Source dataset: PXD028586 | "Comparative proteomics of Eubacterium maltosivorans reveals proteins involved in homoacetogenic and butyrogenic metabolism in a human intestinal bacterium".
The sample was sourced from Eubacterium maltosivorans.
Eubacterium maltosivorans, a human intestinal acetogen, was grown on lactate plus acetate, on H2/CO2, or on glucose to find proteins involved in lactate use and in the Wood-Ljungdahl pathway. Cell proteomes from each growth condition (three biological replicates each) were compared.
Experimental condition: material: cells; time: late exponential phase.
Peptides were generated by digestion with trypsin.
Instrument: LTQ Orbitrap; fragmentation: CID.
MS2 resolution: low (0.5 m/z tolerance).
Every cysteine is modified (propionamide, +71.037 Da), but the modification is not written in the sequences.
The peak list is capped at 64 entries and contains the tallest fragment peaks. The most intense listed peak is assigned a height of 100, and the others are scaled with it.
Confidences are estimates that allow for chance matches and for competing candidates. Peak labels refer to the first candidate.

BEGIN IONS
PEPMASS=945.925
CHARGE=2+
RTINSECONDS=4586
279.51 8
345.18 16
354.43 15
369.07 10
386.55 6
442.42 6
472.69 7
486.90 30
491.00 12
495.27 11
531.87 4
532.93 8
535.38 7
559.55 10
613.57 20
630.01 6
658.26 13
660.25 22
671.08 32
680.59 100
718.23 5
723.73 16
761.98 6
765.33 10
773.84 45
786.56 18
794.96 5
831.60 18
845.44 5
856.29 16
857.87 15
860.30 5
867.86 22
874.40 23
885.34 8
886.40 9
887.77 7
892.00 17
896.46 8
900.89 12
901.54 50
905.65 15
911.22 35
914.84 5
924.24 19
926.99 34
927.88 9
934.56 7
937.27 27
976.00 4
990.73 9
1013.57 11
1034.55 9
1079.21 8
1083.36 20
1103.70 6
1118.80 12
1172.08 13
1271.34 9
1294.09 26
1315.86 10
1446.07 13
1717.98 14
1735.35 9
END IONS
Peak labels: 680.59 is y12++ | 773.84 is y14++ | 874.40 is y7 | 660.25 is b7 | 856.29 is y7-H2O | 495.27 is y8++ | 885.34 is b9-NH3
Potential peptides:
#1 (-17.03)-QAYADAGLEDADIERDR | good, 90%
Theoretical neutral mass: 1889.8391 Da | Intensity explained: 23% | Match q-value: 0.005 | Protein match: 3-oxoacyl-[acyl-carrier-protein] synthase 2 (fabF, A0A4P9C408) | Species: Eubacterium maltosivorans | Precursor neutral mass: 1889.835 Da